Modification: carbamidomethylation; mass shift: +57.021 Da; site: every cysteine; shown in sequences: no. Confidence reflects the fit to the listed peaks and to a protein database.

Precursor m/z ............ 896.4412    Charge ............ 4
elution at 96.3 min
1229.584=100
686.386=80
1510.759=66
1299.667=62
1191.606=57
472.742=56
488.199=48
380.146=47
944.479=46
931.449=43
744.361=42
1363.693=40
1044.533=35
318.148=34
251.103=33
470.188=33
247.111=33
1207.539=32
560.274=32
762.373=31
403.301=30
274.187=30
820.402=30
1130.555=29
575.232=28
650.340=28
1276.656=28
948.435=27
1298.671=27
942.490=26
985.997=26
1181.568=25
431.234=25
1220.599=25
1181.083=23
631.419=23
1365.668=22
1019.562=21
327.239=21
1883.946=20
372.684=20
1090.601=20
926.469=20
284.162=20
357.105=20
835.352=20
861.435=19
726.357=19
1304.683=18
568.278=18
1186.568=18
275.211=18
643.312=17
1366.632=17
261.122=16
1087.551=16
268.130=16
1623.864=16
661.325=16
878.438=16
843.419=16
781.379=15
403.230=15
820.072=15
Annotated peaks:
275.211: y2 +KK
403.301: y3 +K
631.419: y5 +LD
1019.562: y8 +CLD
1090.601: y9 +A
1276.656: y11 +GE
1363.693: y12 +S
1510.759: y13 +F
1623.864: y14 +I
1883.946: y16 +PY
942.490: y16^2
985.997: y17^2 +S
1130.555: y20^2 +SSD
1181.083: y21^2 +T
1229.584: y22^2 +P
820.072: y22^3
247.111: b2 +VM[Oxidation]
318.148: b3 +A
431.234: b4 +L
560.274: b5 +E
661.325: b6 +T
762.373: b7 +T
861.435: b8 +V
1220.599: y22-H2O^2
643.312: b6-H2O
744.361: b7-H2O
843.419: b8-H2O
944.479: b9-H2O
261.122: YP internal
575.232: PTSSDS internal
820.402: y22^3 13C
Possible identities:
#1 VM[Oxidation]ALETTVTYPTSSDSPYIFSGEACLDLDKKK [99%]
Modified residues: oxidation on M2
Explained intensity: 48%
Bond coverage: 21 of 31
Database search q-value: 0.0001
Precursor neutral mass: 3581.736 Da
Further peaks fit a co-eluting peptide: DDGSLIFIANQDENIK (2+, m/z 896.44): b5 488.199, y8 931.449, y9 1044.533, y10 1191.606, y11 1304.683

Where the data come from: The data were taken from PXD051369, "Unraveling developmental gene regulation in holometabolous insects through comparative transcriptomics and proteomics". Biological source: Bombyx mori. Recorded for this sample: material: whole animal; time: egg, freshly laid (white); stage: egg. Proteins were cut into peptides with trypsin. Precursors were fragmented using HCD; instrument: Orbitrap Exploris 480.